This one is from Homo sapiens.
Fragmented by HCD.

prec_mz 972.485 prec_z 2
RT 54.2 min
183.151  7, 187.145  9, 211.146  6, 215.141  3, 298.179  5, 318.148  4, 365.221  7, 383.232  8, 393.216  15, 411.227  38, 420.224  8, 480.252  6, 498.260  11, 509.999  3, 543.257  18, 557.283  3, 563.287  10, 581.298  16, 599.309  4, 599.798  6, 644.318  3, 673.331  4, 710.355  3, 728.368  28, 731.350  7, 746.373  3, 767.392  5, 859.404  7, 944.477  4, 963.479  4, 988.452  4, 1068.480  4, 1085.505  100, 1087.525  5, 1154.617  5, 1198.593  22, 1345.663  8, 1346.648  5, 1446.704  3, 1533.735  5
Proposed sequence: (-17.03)-QLSVSTFLPEQSSHGTSR, probability 99%
Formula: C83H130N24O30; Explained intensity: 84%; Bond coverage: 11 of 17; From protein: Glutamate receptor ionotropic, delta-1 (GRID1, Q9ULK0); Precursor neutral mass: 1942.955 Da; Residues whose order the peaks leave open: Q1-V4, G15-R18
Peaks accounted for: y4 420.22 | y5 557.28 | y6 644.32 | y7 731.35 | y8 859.40 | y9 988.45 | y10 1085.51 | y10++ 543.26 | y11 1198.59 | y11++ 599.80 | y12 1345.66 | y12++ 673.33 | y13 1446.70 | y14 1533.74 | b4 411.23 | b5 498.26 | b6 599.31 | b7 746.37 | y10-NH3 1068.48 | b4-H2O 393.22 | b5-H2O 480.25 | b6-H2O 581.30 | b7-H2O 728.37 | a4 383.23 | precursor-H2O++ 963.48 | int(LP-CO) 183.15 | int(LP) 211.15